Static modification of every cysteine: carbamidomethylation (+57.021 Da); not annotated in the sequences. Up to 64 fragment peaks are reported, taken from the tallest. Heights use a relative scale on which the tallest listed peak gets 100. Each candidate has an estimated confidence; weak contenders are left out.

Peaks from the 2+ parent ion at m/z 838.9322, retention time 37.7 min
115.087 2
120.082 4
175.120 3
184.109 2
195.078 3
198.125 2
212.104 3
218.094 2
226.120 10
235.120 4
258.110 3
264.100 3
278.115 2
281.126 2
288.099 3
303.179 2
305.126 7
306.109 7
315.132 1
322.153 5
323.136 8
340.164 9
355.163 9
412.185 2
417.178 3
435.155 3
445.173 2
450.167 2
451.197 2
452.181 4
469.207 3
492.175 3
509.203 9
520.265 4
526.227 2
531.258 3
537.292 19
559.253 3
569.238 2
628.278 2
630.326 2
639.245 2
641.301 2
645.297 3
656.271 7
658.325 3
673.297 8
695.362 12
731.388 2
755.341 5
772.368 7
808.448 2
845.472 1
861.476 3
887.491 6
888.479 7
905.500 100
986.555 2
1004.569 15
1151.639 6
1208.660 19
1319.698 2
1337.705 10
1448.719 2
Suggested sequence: NPQEGFVPLGTPHQR (near certain)
PTMs: none; Molecular formula: C74H113N23O22; Cleavages seen: 11 of 14; Protein: Stabilizer of axonemal microtubules 5 (SAXO5, Q8NA69); Position in protein: 469-483; Taxon: Homo sapiens; Observed mass: 1675.850 Da; Residues whose order the peaks leave open: N1-P2, G10-T11, P12-H13
Peaks accounted for:
115.087 2 none
120.082 4 imm F
175.120 3 y1
184.109 2 a2
195.078 3 b2-NH3
198.125 2 internal PQ-CO
212.104 3 b2
218.094 2 none
226.120 10 internal PQ
235.120 4 internal PH
258.110 3 internal QE
264.100 3 none
278.115 2 none
281.126 2 none
288.099 3 none
303.179 2 y2
305.126 7 none
306.109 7 none
315.132 1 internal QEG
322.153 5 b3-H2O
323.136 8 b3-NH3
340.164 9 b3
355.163 9 internal PQE
412.185 2 internal PQEG
417.178 3 none
435.155 3 none
445.173 2 none
450.167 2 none
451.197 2 b4-H2O
452.181 4 b4-NH3
469.207 3 b4
492.175 3 none
509.203 9 b5-NH3
520.265 4 y4-NH3
526.227 2 b5
531.258 3 none
537.292 19 y4
559.253 3 internal PQEGF
569.238 2 none
628.278 2 none
630.326 2 none
639.245 2 none
641.301 2 none
645.297 3 none
656.271 7 b6-NH3
658.325 3 internal PQEGFV
673.297 8 b6
695.362 12 y6
731.388 2 none
755.341 5 b7-NH3
772.368 7 b7
808.448 2 y7
845.472 1 none
861.476 3 none
887.491 6 y8-H2O
888.479 7 y8-NH3
905.500 100 y8
986.555 2 y9-H2O
1004.569 15 y9
1151.639 6 y10
1208.660 19 y11
1319.698 2 y12-H2O
1337.705 10 y12
1448.719 2 none

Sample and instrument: Species sampled: Homo sapiens. Digestion enzyme: trypsin. Fragmented using HCD.